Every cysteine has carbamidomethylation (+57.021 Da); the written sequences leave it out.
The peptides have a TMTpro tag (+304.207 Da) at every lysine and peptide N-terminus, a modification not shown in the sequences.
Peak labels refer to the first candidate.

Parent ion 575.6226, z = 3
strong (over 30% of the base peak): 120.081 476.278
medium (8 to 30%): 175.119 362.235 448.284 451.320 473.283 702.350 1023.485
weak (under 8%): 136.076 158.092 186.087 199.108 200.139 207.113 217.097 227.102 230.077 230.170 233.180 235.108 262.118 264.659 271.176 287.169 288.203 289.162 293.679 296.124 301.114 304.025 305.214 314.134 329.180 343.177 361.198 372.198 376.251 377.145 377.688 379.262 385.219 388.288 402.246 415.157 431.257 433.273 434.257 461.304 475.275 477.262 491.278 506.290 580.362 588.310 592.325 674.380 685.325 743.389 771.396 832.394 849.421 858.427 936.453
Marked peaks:
120.08: imm F
158.09: y1-17
175.12: y1
186.09: int. AN
199.11: int. PE-28
207.11: int. SF-28
217.10: int. SF-18
227.10: int. PE
230.08: int. ND
235.11: int. SF
262.12: int. FN
271.18: y2-17
288.20: y2
296.12: int. PES-18
301.11: int. NDA
305.21: cleaved tag
314.13: int. PES
362.24: b1
377.15: int. FND
385.22: y3-17
402.25: y3
415.16: int. NDAN
448.28: a2
473.28: y4
476.28: b2
588.31: y5
685.33: y6-17
702.35: y6
771.40: b5-18
832.39: y7-17
849.42: y7
858.43: b6-18
936.45: y8
1023.49: y9
Possible sequences:
* GNPESSFNDANLR	99%
PTMs: only the fixed ones
Molecular formula: C66[13C]7H114N20[15N]2O26
Mass error: +0.6 ppm
Cleavages seen: 11 of 12
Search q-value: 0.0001
Protein match: Cytochrome P450 2D3 (Cyp2d3, P12938)
Residues: 287-299

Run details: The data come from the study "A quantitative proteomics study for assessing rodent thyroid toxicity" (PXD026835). The sample was prepared from Rattus norvegicus. enzyme=trypsin. Instrument: Q Exactive HF; fragmentation: HCD.